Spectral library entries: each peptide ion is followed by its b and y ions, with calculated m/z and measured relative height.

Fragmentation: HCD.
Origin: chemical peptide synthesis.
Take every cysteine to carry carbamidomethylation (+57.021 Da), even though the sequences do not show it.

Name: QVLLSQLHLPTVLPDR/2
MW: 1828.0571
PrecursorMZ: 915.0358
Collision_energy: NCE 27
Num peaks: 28
175.119 160 y1
228.134 180 b2
341.218 200 b3
387.199 350 y3
454.302 70 b4
500.283 220 y4
524.301 50 y9 2+
541.334 40 b5
599.351 20 y5
669.393 70 b6
688.388 90 y12 2+
700.399 20 y6
744.930 120 y13 2+
782.477 100 b7
797.452 999 y7
801.472 220 y14 2+
910.536 340 y8
919.536 220 b8
1032.620 380 b9
1047.595 509 y9
1160.679 170 y10
1288.737 90 y11
1329.789 60 b12
1375.769 210 y12
1442.873 80 b13
1488.853 100 y13
1601.937 50 y14
1654.953 20 b15

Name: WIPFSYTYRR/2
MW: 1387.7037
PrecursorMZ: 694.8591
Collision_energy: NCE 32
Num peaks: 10
175.119 80 y1
300.171 50 b2
545.277 999 y8 2+
595.331 10 y4
601.819 70 y9 2+
758.394 10 y5
845.426 30 y6
992.495 20 y7
1089.548 230 y8
1214.599 10 b9

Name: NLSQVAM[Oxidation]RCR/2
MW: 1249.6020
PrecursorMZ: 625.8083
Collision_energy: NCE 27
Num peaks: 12
175.119 533 y1
228.134 999 b2
315.166 266 b3
335.150 333 y2
443.225 133 b4
491.251 133 y3
512.245 333 y8 2+
542.293 266 b5
568.787 133 y9 2+
709.323 200 y5
916.467 133 b8
1076.498 333 b9

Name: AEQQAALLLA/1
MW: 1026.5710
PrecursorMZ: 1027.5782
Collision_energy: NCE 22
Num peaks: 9
329.146 10 b3
457.204 40 b4
528.241 100 b5
571.381 10 y6
599.278 170 b6
712.362 509 b7
825.446 999 b8
827.499 40 y8
938.531 809 b9

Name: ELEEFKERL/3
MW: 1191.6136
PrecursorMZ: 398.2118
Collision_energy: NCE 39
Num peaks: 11
132.102 40 y1
243.134 60 b2
273.174 80 y4 2+
288.203 310 y2
346.708 180 y5 2+
417.246 999 y3
475.751 30 y7 2+
545.341 869 y4
692.409 460 y5
821.452 110 y6
950.494 40 y7

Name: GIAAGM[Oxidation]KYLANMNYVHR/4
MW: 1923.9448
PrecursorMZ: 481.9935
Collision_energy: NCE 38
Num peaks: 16
156.593 30 y2 2+
171.113 569 b2
175.119 999 y1
242.150 260 b3
287.658 40 y4 2+
312.178 589 y2
313.187 70 b4
411.246 679 y3
574.310 689 y4
584.285 190 b16 3+
688.353 949 y5
819.393 280 y6
933.436 280 y7
1004.473 200 y8
1117.557 150 y9
1280.620 50 y10

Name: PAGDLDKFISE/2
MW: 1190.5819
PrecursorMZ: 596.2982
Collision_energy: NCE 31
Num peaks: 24
148.060 300 y1
169.097 589 b2
226.119 150 b3
235.092 999 y2
341.146 330 b4
348.177 70 y3
349.179 20 b7 2+
422.714 260 b8 2+
426.229 60 y7 2+
454.230 100 b5
479.256 190 b9 2+
495.245 30 y4
522.772 90 b10 2+
569.257 200 b6
623.340 100 y5
697.352 200 b7
738.367 100 y6
844.420 260 b8
851.451 90 y7
957.504 290 b9
966.478 30 y8
1023.499 270 y9
1044.536 40 b10
1094.536 240 y10

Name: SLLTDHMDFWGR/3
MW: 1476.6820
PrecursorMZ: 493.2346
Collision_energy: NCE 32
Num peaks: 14
175.119 999 y1
201.123 426 b2
232.140 115 y2
418.220 115 y3
474.711 786 y7 2+
532.224 377 y8 2+
565.288 410 y4
582.748 491 y9 2+
639.290 704 y10 2+
680.315 639 y5
811.356 753 y6
948.414 246 y7
1063.441 115 y8
1164.489 98 y9

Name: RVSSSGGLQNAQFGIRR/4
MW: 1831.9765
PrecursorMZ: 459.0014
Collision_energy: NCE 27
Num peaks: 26
175.119 40 y1
251.166 10 y4 2+
256.177 10 b2
287.651 20 b6 2+
316.162 40 b7 2+
324.701 30 y5 2+
343.209 20 b3
363.869 30 y9 3+
372.704 20 b8 2+
388.730 50 y6 2+
401.563 20 y10 3+
424.248 160 y7 2+
430.241 60 b4
481.270 709 y8 2+
517.273 70 b5
529.273 10 b11 2+
545.299 999 y9 2+
574.294 100 b6
601.841 90 y10 2+
630.352 110 y11 2+
631.316 779 b7
658.863 130 y12 2+
695.347 10 b14 2+
702.379 20 y13 2+
744.400 140 b8
872.458 20 b9